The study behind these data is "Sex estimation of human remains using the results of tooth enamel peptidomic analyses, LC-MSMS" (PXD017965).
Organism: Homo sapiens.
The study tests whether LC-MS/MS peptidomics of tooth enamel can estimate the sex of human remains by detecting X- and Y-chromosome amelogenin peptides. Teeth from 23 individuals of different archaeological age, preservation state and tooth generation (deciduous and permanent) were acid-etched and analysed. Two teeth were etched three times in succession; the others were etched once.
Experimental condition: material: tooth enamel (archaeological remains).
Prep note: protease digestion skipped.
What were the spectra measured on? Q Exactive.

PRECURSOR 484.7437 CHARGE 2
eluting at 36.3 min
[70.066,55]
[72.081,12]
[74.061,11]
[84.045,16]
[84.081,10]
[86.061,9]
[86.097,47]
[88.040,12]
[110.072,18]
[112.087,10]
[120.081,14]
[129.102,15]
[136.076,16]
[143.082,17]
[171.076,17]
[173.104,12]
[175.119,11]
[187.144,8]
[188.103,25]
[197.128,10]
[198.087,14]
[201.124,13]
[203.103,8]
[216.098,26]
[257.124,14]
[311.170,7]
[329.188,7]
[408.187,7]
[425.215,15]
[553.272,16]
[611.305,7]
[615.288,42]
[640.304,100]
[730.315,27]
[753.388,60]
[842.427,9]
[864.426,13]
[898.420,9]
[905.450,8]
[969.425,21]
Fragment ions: 175.119 -> y1+, 425.215 -> y3+, 553.272 -> y4+, 640.304 -> y5+, 753.388 -> y6+, 216.098 -> b2+, 408.187 -> y3-NH3+, 198.087 -> b2-H2O+, 311.170 -> b3-H2O+, 188.103 -> a2+, 201.124 -> LS internal, 74.061 -> imm T, 84.045 -> imm Q-NH3, 86.097 -> imm L/I, 112.087 -> imm R-NH3, 136.076 -> imm Y
Possible peptides:
1. NTLSQYSR: 99%
Chemical formula: C40H65N13O15
Monoisotopic mass: 967.4723 Da
Mass error: +0.6 ppm
Intensity explained: 51%
Bond coverage: 5 of 7
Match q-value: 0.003
Residues the ladder does not order: N1-T2, Y6-S7